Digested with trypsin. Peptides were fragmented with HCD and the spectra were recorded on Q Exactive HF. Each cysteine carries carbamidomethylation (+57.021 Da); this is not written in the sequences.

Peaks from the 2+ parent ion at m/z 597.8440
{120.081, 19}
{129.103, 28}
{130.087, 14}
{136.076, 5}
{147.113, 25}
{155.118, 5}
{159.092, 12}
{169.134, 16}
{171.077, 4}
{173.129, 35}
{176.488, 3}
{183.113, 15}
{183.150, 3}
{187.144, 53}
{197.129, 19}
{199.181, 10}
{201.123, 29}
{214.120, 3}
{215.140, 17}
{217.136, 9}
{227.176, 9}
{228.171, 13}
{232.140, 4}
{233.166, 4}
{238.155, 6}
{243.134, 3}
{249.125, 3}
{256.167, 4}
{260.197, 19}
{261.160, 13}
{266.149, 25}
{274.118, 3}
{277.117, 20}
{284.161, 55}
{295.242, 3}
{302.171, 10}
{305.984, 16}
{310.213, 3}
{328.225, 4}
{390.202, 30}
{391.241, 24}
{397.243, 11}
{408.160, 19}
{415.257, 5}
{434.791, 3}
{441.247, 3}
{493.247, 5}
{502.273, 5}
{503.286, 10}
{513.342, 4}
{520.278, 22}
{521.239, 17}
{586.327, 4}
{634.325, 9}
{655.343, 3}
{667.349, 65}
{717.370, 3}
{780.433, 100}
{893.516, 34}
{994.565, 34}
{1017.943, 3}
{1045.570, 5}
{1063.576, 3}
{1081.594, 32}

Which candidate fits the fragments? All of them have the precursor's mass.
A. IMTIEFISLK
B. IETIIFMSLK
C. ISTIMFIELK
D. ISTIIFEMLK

Answer: D

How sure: 99%
Fragment ions:
m/z 147.113: y1
m/z 260.197: y2
m/z 391.241: y3
m/z 520.278: y4
m/z 667.349: y5
m/z 780.433: y6
m/z 893.516: y7
m/z 994.565: y8
m/z 1081.594: y9
m/z 201.123: b2
m/z 302.171: b3
m/z 415.257: b4
m/z 129.103: y1-H2O
m/z 130.087: y1-NH3
m/z 502.273: y4-H2O
m/z 183.113: b2-H2O
m/z 284.161: b3-H2O
m/z 397.243: b4-H2O
m/z 173.129: a2
m/z 187.144: TI-CO internal
m/z 197.129: TI-H2O internal
m/z 199.181: II-CO internal
m/z 215.140: TI internal
m/z 227.176: II internal
m/z 233.166: IF-CO internal
m/z 249.125: FE-CO internal
m/z 261.160: IF internal
m/z 277.117: FE internal
m/z 310.213: TII-H2O internal
m/z 328.225: TII internal
m/z 390.202: IFE internal
m/z 408.160: FEM internal
m/z 503.286: IIFE internal
m/z 521.239: IFEM internal
m/z 120.081: Imm-F